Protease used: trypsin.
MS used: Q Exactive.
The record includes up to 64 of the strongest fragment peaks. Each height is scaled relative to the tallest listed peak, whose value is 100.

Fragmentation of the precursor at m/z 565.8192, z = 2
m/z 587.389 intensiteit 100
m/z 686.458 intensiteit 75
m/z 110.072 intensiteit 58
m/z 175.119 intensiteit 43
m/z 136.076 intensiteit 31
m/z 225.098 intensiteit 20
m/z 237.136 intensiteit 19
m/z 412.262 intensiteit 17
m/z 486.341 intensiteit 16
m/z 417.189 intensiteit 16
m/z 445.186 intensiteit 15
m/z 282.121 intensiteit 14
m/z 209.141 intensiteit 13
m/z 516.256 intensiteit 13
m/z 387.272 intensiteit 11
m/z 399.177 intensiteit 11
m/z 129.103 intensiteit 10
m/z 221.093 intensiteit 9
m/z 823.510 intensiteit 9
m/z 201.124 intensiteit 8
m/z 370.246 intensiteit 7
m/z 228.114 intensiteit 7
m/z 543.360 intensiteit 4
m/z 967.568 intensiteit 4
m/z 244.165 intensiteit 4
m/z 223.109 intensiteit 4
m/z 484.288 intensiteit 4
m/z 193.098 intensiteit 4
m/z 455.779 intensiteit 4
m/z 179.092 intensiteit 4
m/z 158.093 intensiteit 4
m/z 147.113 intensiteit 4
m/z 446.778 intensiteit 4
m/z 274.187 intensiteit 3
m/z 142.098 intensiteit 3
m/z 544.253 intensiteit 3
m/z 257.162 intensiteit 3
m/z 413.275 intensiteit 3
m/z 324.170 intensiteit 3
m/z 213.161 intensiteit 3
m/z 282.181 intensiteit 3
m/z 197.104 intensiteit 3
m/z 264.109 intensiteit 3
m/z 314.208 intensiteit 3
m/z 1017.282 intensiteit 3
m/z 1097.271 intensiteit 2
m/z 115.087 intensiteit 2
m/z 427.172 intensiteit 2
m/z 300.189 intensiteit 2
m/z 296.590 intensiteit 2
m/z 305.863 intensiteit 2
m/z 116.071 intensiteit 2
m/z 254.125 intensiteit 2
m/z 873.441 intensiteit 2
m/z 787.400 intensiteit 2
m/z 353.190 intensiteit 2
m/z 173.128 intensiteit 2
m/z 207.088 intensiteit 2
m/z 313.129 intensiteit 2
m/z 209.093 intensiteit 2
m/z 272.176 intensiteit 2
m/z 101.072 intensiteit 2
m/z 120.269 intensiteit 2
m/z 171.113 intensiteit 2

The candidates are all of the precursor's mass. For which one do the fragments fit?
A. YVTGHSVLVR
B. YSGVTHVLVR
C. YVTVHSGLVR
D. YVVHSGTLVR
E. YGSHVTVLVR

Choose E, YGSHVTVLVR.

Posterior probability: 99%
Fragment ions: 110.072 -> Imm-H | 136.076 -> Imm-Y | 158.093 -> y1-NH3 | 173.128 -> int(VT-CO) | 175.119 -> y1 | 193.098 -> a2 | 197.104 -> int(SH-CO) | 201.124 -> int(VT) | 207.088 -> int(SH-H2O) | 209.141 -> int(HV-CO) | 213.161 -> int(VL) | 221.093 -> b2 | 225.098 -> int(SH) | 237.136 -> int(HV) | 257.162 -> y2-NH3 | 264.109 -> int(GSH-H2O) | 274.187 -> y2 | 282.121 -> int(GSH) | 314.208 -> int(TVL) | 324.170 -> int(SHV) | 370.246 -> y3-NH3 | 387.272 -> y3 | 412.262 -> y7^2 | 413.275 -> int(VTVL) | 417.189 -> a4 | 427.172 -> b4-H2O | 445.186 -> b4 | 446.778 -> y8-H2O^2 | 455.779 -> y8^2 | 484.288 -> y9^2 | 486.341 -> y4 | 516.256 -> a5 | 544.253 -> b5 | 587.389 -> y5 | 686.458 -> y6 | 823.510 -> y7 | 967.568 -> y9